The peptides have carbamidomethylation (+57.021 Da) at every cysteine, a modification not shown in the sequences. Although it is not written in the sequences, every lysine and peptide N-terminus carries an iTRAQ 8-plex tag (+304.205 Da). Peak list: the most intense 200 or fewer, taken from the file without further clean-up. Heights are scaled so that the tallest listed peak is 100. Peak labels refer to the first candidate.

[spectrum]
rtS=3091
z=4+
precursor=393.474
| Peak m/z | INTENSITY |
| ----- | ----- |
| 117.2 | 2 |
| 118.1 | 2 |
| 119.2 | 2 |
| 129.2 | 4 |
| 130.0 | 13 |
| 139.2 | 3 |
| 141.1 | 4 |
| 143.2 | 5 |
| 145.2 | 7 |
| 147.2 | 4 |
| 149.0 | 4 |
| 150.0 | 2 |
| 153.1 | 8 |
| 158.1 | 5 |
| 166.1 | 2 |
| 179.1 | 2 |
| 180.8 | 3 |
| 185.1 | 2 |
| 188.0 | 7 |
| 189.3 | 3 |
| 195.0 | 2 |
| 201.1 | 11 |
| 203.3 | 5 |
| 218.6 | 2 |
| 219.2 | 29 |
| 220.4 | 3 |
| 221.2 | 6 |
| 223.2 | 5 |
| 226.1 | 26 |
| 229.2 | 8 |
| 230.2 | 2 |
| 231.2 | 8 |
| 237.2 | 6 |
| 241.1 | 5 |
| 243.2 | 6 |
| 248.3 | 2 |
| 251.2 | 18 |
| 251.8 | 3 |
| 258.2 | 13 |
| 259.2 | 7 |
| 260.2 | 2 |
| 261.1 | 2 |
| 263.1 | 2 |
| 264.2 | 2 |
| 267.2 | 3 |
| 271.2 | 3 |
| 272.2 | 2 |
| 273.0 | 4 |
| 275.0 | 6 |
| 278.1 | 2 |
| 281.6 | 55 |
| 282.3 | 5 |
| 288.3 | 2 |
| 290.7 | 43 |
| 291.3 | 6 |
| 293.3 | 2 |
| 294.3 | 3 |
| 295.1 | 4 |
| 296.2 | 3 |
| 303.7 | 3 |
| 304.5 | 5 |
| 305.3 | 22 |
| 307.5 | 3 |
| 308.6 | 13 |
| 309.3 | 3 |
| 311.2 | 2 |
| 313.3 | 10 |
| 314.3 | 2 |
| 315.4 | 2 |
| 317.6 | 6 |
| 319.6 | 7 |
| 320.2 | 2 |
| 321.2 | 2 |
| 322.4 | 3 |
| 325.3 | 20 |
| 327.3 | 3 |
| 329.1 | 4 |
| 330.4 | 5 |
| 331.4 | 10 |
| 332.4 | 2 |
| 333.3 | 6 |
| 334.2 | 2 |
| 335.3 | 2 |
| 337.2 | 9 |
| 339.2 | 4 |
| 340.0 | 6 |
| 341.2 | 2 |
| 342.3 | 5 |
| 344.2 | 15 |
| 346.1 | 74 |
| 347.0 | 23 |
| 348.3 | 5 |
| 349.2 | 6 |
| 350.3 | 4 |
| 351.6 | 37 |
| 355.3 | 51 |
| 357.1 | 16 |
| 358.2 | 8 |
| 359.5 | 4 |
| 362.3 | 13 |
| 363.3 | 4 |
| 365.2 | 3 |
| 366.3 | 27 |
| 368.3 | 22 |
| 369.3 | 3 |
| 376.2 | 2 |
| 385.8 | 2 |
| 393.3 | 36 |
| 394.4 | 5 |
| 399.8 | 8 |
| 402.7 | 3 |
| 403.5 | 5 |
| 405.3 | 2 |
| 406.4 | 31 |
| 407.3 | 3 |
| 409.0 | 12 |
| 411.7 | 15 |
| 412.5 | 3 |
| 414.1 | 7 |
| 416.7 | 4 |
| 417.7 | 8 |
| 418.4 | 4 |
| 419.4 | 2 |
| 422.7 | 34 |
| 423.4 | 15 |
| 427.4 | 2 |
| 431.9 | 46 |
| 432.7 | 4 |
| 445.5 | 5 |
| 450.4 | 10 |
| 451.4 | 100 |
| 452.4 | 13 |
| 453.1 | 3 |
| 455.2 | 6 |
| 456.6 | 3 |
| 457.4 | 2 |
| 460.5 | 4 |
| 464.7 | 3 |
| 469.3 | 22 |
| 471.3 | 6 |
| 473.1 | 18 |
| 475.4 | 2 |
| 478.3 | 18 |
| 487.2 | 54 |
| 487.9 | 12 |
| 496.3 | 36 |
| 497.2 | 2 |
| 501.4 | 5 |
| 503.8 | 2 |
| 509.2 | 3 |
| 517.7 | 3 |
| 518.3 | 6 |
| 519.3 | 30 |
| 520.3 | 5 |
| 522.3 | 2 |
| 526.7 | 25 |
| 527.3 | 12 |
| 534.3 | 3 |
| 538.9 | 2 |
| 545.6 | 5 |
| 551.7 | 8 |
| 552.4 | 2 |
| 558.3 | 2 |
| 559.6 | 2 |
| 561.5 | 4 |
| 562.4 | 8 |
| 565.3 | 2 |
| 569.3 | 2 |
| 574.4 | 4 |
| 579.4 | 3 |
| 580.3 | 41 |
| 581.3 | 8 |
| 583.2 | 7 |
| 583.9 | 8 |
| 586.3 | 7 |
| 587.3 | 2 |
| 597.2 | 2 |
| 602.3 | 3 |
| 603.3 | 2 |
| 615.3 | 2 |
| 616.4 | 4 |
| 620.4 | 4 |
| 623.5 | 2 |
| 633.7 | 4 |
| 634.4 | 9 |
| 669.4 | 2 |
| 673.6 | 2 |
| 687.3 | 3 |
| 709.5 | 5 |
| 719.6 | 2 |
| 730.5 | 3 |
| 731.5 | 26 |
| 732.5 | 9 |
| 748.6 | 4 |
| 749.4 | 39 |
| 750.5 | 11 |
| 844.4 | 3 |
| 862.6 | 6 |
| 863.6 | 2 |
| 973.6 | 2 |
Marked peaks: [(451.4, "y(1)"), (580.3, "y(2)"), (290.7, "y(2)^2+"), (355.3, "y(3)^2+"), (411.7, "y(4)^2+"), (469.3, "y(5)^2+"), (526.7, "y(6)^2+"), (406.4, "b(1)"), (519.3, "b(2)"), (634.4, "b(3)"), (749.4, "b(4)"), (431.9, "b(5)^2+"), (496.3, "b(6)^2+"), (562.4, "y(2)-18"), (366.3, "b(4)-18^2+"), (422.7, "b(5)-18^2+"), (407.3, "b(1) iso1"), (452.4, "y(1) iso1"), (520.3, "b(2) iso1"), (581.3, "y(2) iso1"), (750.5, "b(4) iso1")]
Peptide call: TIDDLEEK (99%)
Molecular formula: C54[13C]14H115N15[15N]2O24; Monoisotopic mass: 1569.8711 Da; Bond coverage: 7 of 7; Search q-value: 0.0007; Protein match: Tropomyosin alpha-4 chain (Tpm4, P09495); Position in protein: 216-223; Order not shown by the fragments: none

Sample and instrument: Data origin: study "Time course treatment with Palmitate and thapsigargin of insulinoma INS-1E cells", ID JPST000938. Derived from Rattus rattus. Experimental condition: material: INS-1E insulinoma cells; strain: INS-1E. Enzyme used for proteolysis: trypsin. The instrument was LTQ Orbitrap Velos, and the fragmentation method was CID. Fragment tolerance: 0.5 m/z.